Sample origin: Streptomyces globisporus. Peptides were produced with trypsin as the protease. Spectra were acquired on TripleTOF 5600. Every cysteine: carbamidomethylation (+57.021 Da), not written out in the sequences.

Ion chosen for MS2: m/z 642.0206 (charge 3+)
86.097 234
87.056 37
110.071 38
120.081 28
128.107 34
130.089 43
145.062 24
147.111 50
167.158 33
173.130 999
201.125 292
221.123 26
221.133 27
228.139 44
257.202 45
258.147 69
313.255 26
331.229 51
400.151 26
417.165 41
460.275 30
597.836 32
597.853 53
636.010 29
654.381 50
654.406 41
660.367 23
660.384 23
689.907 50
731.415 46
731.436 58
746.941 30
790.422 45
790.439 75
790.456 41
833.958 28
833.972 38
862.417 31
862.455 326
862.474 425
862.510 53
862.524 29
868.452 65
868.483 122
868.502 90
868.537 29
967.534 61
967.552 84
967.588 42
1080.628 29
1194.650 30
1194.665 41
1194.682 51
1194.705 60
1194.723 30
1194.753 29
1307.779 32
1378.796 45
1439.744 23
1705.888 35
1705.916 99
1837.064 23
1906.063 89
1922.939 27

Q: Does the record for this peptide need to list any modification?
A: No, there is none to report.

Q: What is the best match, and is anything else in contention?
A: SLGSSNAINIVHATVEALK (99%)

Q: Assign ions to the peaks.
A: [(86.097, "imm. L/I"), (87.056, "imm. N"), (110.071, "imm. H"), (145.062, "GS internal"), (147.111, "y1"), (173.130, "a2"), (201.125, "b2"), (258.147, "b3"), (331.229, "y3"), (460.275, "y4"), (597.853, "y11 2+"), (636.010, "precursor-H2O 3+"), (654.381, "y12 2+"), (660.384, "y6"), (689.907, "y13 2+"), (731.436, "y7"), (746.941, "y14 2+"), (790.439, "y15 2+"), (833.958, "y16 2+"), (862.474, "y17 2+"), (868.483, "y8"), (967.552, "y9"), (1080.628, "y10"), (1194.682, "y11"), (1307.779, "y12"), (1378.796, "y13"), (1705.916, "y17-H2O")]